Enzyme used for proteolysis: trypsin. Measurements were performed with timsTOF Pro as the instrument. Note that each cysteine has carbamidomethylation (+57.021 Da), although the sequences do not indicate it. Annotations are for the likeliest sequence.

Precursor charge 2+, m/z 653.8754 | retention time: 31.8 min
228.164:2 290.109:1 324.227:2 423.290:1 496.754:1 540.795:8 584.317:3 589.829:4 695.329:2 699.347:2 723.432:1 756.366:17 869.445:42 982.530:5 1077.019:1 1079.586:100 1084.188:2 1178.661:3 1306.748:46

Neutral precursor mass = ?
Taking the proton mass 1.00728 off the m/z and then multiplying by 2 gives 1305.736 Da.

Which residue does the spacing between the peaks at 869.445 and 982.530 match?
Observed 113.085, residue mass 113.084, matched to leucine or isoleucine (L/I).

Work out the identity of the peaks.
584.317 -> y4, 699.347 -> y5 +D, 756.366 -> y6 +G, 869.445 -> y7 +L, 982.530 -> y8 +I, 1079.586 -> y9 +P, 1178.661 -> y10 +V, 589.829 -> y10++, 723.432 -> b7, 1306.748 -> p, 324.227 -> internal-PIL

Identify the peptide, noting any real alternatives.
KVPILGDYFVR
Confidence: almost certain

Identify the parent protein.
Uncharacterized protein (PDIGIT_LOCUS4194, A0A9W4UAH7), residues 184 to 194.